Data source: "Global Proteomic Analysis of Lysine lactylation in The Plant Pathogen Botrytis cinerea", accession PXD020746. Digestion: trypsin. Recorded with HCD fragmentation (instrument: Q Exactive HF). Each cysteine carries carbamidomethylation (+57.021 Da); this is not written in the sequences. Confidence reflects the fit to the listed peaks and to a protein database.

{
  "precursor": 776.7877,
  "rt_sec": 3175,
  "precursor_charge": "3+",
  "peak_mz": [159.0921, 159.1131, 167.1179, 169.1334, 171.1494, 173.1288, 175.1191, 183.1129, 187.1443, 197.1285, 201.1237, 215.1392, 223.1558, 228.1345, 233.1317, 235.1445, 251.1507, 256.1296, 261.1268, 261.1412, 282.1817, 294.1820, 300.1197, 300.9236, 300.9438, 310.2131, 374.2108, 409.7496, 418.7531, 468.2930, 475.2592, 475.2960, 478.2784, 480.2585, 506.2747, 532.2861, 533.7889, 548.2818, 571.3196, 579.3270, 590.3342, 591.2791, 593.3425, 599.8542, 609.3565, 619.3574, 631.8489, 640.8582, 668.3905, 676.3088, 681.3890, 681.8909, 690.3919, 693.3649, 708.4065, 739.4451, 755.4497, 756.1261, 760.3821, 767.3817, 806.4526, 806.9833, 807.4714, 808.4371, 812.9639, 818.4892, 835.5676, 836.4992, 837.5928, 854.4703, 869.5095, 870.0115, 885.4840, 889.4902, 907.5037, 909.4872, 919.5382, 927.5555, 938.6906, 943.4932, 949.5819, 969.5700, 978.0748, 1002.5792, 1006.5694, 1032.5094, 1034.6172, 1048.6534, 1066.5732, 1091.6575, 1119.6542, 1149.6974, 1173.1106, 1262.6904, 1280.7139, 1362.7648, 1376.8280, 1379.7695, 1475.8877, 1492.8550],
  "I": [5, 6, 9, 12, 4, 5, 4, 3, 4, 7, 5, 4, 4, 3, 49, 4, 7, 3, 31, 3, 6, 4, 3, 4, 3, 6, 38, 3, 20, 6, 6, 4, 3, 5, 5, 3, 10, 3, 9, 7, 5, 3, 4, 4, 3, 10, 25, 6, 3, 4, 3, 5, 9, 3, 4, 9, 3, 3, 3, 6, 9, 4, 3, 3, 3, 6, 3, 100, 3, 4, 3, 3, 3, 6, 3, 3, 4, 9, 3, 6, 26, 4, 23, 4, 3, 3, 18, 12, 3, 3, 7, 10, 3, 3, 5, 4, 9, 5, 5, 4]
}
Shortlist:
- M[Oxidation]LITGIAHVNLTVLPGTLHLAK (99%)
Modified residues: oxidation on M1 | Chemical formula: C106H182N28O28S | Precursor mass error: +0.6 ppm | Intensity explained: 70% | Bond coverage: 14 of 21 | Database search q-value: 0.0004 | Precursor neutral mass: 2327.341 Da
Explained peaks: 468.2930 -> y4, 739.4451 -> y7, 836.4992 -> y8, 418.7531 -> y8^2, 949.5819 -> y9, 475.2960 -> y9^2, 1048.6534 -> y10, 1149.6974 -> y11, 1376.8280 -> y13, 1475.8877 -> y14, 806.9833 -> y15^2, 927.5555 -> y18^2, 978.0748 -> y19^2, 1034.6172 -> y20^2, 261.1268 -> b2, 374.2108 -> b3, 475.2592 -> b4, 532.2861 -> b5, 1066.5732 -> b10, 533.7889 -> b10^2, 590.3342 -> b11^2, 1280.7139 -> b12, 640.8582 -> b12^2, 1379.7695 -> b13, 690.3919 -> b13^2, 1492.8550 -> b14, 201.1237 -> y2-NH3, 818.4892 -> y8-H2O, 409.7496 -> y8-H2O^2, 969.5700 -> y19-NH3^2, 197.1285 -> b2-CH4SO, 310.2131 -> b3-CH4SO, 1002.5792 -> b10-CH4SO, 1262.6904 -> b12-H2O, 631.8489 -> b12-H2O^2, 681.3890 -> b13-H2O^2, 233.1317 -> a2, 755.4497 -> prec-CH4SO^3, 187.1443 -> internal IT-CO, 215.1392 -> internal IT, 223.1558 -> internal LH-CO, 228.1345 -> internal NL, 251.1507 -> internal LH, 256.1296 -> internal PGT, 506.2747 -> internal PGTLH, 619.3574 -> internal PGTLHL